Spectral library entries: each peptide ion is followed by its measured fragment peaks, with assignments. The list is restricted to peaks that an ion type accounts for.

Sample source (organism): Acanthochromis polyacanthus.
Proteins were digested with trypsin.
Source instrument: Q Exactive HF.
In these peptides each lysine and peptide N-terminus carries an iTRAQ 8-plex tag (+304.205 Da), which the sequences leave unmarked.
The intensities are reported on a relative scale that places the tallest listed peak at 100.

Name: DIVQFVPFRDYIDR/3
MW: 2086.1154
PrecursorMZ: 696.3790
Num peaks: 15
101.071 15 immonium Q
112.087 9 immonium R-17
136.075 6 immonium Y
158.092 6 y1-17
175.119 100 y1
273.120 4 y2-17
375.201 4 int VQF
420.237 43 b1
533.323 20 b2
566.293 22 y4
632.391 14 b3
681.321 5 y5
760.448 19 b4
907.516 8 b5
1064.519 19 y8-17
Probability correct: 99%